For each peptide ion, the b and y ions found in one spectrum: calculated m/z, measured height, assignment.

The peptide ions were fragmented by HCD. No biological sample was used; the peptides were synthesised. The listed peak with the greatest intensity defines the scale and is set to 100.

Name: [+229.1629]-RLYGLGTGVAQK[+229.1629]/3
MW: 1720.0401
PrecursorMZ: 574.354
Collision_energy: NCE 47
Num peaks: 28
193.639 17 b1^2
250.181 3 b2^2
252.671 1 y2^2
288.189 2 y3^2
331.713 5 b3^2
360.224 19 b4^2
376.276 100 y1
386.271 20 b1
416.766 9 b5^2
445.276 19 b6^2
495.800 15 b7^2
499.355 4 b2
501.811 1 y8^2
504.334 42 y2
524.311 27 b8^2
573.845 5 b9^2
575.371 64 y3
609.364 1 b10^2
662.419 4 b3
674.440 7 y4
719.440 10 b4
731.461 6 y5
832.509 6 y6
889.530 8 y7
990.593 3 b7
1002.615 2 y8
1047.615 11 b8
1146.683 1 b9

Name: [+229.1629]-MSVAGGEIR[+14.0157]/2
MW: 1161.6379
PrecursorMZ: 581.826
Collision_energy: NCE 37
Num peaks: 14
189.135 90 y1
302.219 100 y2
361.211 24 b1
448.243 21 b2
545.304 7 y5
547.311 18 b3
616.341 9 y6
618.348 12 b4
675.370 6 b5
715.410 4 y7
732.391 11 b6
802.442 10 y8
861.434 22 b7
974.518 2 b8

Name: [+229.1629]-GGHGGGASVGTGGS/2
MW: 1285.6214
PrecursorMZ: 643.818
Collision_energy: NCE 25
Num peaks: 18
321.140 12 y4
362.190 14 b7^2
378.162 41 y5
405.706 16 b8^2
455.241 37 b9^2
477.230 13 y6
481.272 21 b3
483.751 50 b10^2
534.275 75 b11^2
562.786 52 b12^2
564.262 12 y7
591.297 100 b13^2
635.299 68 y8
723.374 24 b7
806.364 16 y11
810.406 31 b8
909.474 51 b9
966.495 13 b10

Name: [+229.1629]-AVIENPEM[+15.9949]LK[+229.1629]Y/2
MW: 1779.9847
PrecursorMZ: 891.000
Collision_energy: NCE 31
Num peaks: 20
301.207 61 b1
400.276 89 b2
513.281 2 y6^2
513.360 63 b3
539.339 34 y2
642.402 87 b4
652.423 25 y3
756.445 100 b5
799.459 11 y4
800.463 43 b10^2
853.498 6 b6
928.501 3 y5
982.541 28 b7
1025.554 45 y6
1129.576 8 b8
1139.597 21 y7
1242.660 7 b9
1268.639 20 y8
1381.724 22 y9
1480.792 12 y10

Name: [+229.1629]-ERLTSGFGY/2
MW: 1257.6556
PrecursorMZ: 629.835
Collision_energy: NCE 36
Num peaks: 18
182.081 100 y1
239.103 90 y2
359.213 18 b1
365.226 10 b4^2
386.171 9 y3
408.742 10 b5^2
437.253 44 b6^2
443.193 3 y4
510.787 34 b7^2
515.314 16 b2
539.298 51 b8^2
628.398 3 b3
729.446 4 b4
816.478 9 b5
873.499 47 b6
900.457 18 y8
1020.568 16 b7
1077.589 16 b8

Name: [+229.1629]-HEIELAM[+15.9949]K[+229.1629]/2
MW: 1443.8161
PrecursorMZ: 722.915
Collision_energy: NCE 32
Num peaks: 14
367.229 100 b1
376.276 44 y1
496.272 89 b2
523.311 10 y2
594.348 30 y3
609.356 50 b3
707.432 23 y4
738.398 77 b4
836.475 22 y5
851.482 57 b5
922.520 54 b6
949.559 34 y6
1069.555 9 b7
1078.602 35 y7

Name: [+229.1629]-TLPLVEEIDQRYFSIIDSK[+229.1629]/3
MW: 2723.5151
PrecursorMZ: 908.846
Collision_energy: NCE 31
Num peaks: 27
331.218 12 b1
376.276 3 y1
444.302 21 b2
463.308 36 y2
578.335 6 y3
654.439 3 b4
691.419 6 y4
743.417 100 y10^2
753.507 3 b5
762.435 6 b11^2
857.472 9 y12^2
882.550 6 b6
891.535 6 y6
917.501 3 b13^2
921.994 9 y13^2
986.515 3 y14^2
1011.592 6 b7
1017.559 3 b15^2
1036.049 3 y15^2
1038.603 3 y7
1074.101 3 b16^2
1124.676 3 b8
1131.615 45 b17^2
1141.118 36 y17^2
1197.660 9 y18^2
1201.667 3 y8
1239.703 45 b9

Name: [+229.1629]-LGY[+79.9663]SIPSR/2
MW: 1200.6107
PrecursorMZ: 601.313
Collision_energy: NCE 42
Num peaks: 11
175.119 86 y1
262.151 11 y2
343.254 31 b1
359.204 100 y3
400.276 23 b2
472.288 11 y4
559.320 8 y5
643.305 30 b3
730.337 62 b4
843.422 22 b5
859.371 24 y7

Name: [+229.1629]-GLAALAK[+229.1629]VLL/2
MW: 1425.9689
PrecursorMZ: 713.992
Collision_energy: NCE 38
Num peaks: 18
245.186 6 y2
287.192 18 b1
344.254 6 y3
400.276 32 b2
443.320 8 y6^2
471.313 33 b3
514.357 11 y8^2
542.368 100 b7^2
591.902 82 b8^2
648.444 44 b9^2
655.434 31 b5
701.512 10 y4
726.471 24 b6
772.549 19 y5
885.633 12 y6
956.671 7 y7
1027.708 14 y8
1140.792 10 y9

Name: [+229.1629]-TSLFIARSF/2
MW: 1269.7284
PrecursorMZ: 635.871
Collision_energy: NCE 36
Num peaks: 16
166.086 12 y1
253.118 20 y2
331.218 19 b1
409.219 5 y3
418.250 20 b2
480.257 9 y4
509.816 41 b7^2
531.334 56 b3
553.332 14 b8^2
593.341 9 y5
678.402 100 b4
740.409 13 y6
791.486 37 b5
853.493 8 y7
862.524 18 b6
940.525 23 y8

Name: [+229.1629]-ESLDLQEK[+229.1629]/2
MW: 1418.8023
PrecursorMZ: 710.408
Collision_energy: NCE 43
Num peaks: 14
359.213 51 b1
376.276 39 y1
446.245 35 b2
505.318 21 y2
559.329 13 b3
633.377 12 y3
674.356 100 b4
746.461 21 y4
787.440 15 b5
861.488 8 y5
915.498 12 b6
974.572 3 y6
1044.541 4 b7
1061.604 6 y7